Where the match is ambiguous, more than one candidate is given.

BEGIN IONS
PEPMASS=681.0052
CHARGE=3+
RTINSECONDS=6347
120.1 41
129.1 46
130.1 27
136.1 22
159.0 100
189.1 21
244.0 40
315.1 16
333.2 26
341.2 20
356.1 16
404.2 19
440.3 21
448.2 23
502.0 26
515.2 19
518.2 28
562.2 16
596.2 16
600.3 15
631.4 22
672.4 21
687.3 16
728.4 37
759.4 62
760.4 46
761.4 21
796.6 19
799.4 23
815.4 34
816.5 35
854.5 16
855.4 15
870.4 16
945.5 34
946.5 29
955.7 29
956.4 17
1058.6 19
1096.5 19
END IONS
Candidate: MGFNEFKELWGALNAWK
Conf.: confident
Alternatives: none close
Chemical formula: C97H137N23O24S
Monoisotopic mass: 2039.9928 Da
Mass error: +0.5 ppm
Backbone bonds with an ion: 11 of 16
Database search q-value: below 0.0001
Measured neutral mass: 2039.994 Da
Residues whose order the peaks leave open: F3-N4, E5-K7, G11-A12, W16-K17
Fragment assignments: y2 at 333.2, y3 at 404.2, y4 at 518.2, y5 at 631.4, y7 at 759.4, y8 at 945.5, y9 at 1058.6, y13^2 at 796.6, y16^2 at 955.7, b2 at 189.1, b7 at 854.5, b9 at 1096.5, y1-18 at 129.1, y2-18 at 315.1, b5-17 at 562.2, imm F at 120.1, imm W at 159.0

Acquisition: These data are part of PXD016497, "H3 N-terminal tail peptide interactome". Species: Xenopus laevis. Experimental condition: material: egg extract; extract: biotinylated H3.3 N-terminal tail peptide pull-down, streptavidin beads. The proteins were cleaved with trypsin. Spectra were recorded on Orbitrap Fusion using HCD fragmentation. Fragment masses are of low resolution, good to about 0.5 m/z.